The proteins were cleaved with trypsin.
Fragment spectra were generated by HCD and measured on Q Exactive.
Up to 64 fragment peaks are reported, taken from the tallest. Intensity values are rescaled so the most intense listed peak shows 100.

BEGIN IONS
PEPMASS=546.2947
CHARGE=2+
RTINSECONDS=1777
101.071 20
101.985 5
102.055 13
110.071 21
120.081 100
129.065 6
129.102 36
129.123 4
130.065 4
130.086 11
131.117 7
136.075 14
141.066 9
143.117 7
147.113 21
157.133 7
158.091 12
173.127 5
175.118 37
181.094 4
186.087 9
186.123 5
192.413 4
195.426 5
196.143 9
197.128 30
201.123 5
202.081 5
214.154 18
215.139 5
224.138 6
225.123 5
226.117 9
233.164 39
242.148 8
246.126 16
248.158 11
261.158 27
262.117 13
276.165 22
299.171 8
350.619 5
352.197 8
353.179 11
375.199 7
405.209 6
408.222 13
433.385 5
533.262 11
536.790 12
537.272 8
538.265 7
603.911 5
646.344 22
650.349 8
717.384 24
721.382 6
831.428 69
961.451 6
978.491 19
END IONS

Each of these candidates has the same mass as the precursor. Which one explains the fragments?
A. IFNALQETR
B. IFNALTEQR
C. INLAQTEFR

Answer: A

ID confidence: almost certain, 99%
Assignments: Imm-Q 101.07 | Imm-E 102.06 | Imm-F 120.08 | y1-NH3 158.09 | y1 175.12 | NA internal 186.09 | LQ-CO internal 214.15 | a2 233.16 | LQ internal 242.15 | b2 261.16 | FN internal 262.12 | y2 276.17 | NAL internal 299.17 | b3 375.20 | y3 405.21 | y4 533.26 | y5 646.34 | y6 717.38 | y7 831.43 | y8-NH3 961.45 | y8 978.49